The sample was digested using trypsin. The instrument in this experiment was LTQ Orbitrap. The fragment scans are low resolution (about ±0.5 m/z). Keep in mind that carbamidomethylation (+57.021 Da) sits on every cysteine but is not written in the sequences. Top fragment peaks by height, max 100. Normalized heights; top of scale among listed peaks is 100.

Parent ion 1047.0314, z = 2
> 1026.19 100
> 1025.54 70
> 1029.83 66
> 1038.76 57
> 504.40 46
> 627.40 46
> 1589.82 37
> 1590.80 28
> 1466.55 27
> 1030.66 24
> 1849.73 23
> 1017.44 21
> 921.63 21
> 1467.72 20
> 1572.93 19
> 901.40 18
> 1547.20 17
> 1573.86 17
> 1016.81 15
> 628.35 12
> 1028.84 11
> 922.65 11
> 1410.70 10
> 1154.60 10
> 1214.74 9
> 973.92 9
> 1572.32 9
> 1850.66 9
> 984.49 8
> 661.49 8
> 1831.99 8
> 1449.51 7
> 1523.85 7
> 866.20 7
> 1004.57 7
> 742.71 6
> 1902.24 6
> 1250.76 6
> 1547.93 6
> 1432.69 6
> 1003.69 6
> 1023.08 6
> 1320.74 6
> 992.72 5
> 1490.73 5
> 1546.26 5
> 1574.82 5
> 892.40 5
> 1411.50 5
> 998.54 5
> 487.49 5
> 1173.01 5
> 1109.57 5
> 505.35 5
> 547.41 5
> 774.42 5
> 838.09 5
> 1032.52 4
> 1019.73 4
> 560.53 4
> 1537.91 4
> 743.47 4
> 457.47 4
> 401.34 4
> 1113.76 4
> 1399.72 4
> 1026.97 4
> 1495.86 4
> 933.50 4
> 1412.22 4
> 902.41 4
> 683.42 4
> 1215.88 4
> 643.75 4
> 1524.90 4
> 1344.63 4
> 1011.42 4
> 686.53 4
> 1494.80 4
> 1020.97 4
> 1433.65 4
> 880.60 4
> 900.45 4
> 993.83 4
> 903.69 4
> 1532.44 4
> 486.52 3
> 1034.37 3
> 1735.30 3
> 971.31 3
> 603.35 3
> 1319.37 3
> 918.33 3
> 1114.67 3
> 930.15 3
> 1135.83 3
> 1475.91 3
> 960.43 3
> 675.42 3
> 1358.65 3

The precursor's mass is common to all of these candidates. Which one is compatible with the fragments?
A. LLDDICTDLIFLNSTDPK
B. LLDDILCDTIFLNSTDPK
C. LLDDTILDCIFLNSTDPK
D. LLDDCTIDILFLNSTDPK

LLDDILCDTIFLNSTDPK, labeled B. Series b and y, matched ions: 14 for A, 18 for B, 13 for C and 13 for D.

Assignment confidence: 0.99
Assignments: 547.41 -> y5 | 661.49 -> y6 | 774.42 -> y7 | 921.63 -> y8 | 1135.83 -> y10 | 1250.76 -> y11 | 1410.70 -> y12 | 1523.85 -> y13 | 457.47 -> b4 | 683.42 -> b6 | 1432.69 -> b12 | 1154.60 -> b10-H2O | 1831.99 -> b16-H2O | 922.65 -> y8 iso1 | 1411.50 -> y12 iso1 | 1433.65 -> b12 iso1 | 1524.90 -> y13 iso1